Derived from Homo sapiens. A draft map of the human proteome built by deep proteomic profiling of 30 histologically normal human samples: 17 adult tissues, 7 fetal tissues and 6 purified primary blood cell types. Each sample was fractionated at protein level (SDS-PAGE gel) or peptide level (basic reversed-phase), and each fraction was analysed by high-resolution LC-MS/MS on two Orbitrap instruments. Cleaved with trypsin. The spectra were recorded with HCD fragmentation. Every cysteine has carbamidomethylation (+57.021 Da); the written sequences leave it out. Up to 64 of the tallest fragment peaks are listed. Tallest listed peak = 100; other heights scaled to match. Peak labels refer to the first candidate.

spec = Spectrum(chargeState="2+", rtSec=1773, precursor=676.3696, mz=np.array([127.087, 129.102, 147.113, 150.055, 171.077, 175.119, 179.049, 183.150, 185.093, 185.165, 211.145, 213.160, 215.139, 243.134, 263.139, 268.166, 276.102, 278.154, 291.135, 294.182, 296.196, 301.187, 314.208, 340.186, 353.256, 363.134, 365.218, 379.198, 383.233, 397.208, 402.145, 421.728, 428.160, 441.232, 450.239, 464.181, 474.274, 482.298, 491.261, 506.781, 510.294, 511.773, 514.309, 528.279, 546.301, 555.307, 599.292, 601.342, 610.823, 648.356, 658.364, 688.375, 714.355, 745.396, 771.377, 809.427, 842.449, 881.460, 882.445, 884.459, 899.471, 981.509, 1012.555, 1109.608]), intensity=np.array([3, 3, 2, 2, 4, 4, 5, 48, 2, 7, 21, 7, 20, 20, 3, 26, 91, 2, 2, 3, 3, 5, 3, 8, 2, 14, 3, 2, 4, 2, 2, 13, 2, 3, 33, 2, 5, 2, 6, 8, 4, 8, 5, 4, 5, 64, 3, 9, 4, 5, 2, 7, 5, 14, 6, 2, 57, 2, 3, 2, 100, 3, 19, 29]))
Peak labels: {"y1 +K": 147.113, "y3 +PG": 301.187, "y5 +GR": 514.309, "y6 +S": 601.342, "y7 +S": 688.375, "y8 +G": 745.396, "y9 +P": 842.449, "y9++": 421.728, "y10 +G": 899.471, "y10++": 450.239, "y11 +L": 1012.555, "y11++": 506.781, "y12 +P": 1109.608, "y12++": 555.307, "b2 +LE": 243.134, "b3 +P": 340.186, "b5 +LG": 510.294, "y1-H2O": 129.102, "y10-H2O": 881.460, "y10-NH3": 882.445, "y10-H2O++": 441.232, "y12-H2O++": 546.301, "y13-H2O++": 610.823, "a2": 215.139, "a5": 482.298, "PL-CO internal": 183.150, "PL internal": 211.145, "PLG internal": 268.166, "PLGP internal": 365.218, "EPLG internal": 397.208}
Candidates, best first:
1) LEPLGPGSSGRPGK [99%]
Modifications: none | Theoretical neutral mass: 1350.7256 Da | Protein: Protein bassoon (BSN, Q9UPA5) | Protein's organism: Homo sapiens | Neutral mass: 1350.725 Da